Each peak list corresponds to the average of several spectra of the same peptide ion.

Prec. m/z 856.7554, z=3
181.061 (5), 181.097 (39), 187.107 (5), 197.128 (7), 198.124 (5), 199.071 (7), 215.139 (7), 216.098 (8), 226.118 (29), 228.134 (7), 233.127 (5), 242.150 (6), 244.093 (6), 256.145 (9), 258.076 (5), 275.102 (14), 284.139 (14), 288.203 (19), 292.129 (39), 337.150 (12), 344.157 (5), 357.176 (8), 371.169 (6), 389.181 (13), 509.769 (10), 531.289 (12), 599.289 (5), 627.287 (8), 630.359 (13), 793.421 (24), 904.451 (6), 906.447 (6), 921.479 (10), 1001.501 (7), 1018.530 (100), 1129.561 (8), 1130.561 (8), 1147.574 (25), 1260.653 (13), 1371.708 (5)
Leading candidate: YQFDKPWSQQIEPQYVNELR - fairly confident, 90%
Monoisotopic mass: 2567.2445 Da | Intensity explained: 79%
Peak assignments:
288.20 → y2
531.29 → y4
630.36 → y5
793.42 → y6
921.48 → y7
1018.53 → y8
509.77 → y8^2+
1147.57 → y9
1260.65 → y10
292.13 → b2
904.45 → y7-17
1001.50 → y8-17
1129.56 → y9-18
275.10 → b2-17
198.12 → PQ-28 internal
216.10 → SQ internal
226.12 → PQ internal
242.15 → QI internal
244.09 → NE internal
256.15 → PW-28 internal
284.14 → PW internal
344.16 → SQQ internal
357.18 → NEL internal
371.17 → PWS internal
389.18 → PQY internal
627.29 → PWSQQ internal
1130.56 → y9-18 iso1

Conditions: The sample was obtained from Escherichia coli. Dissociation method: HCD.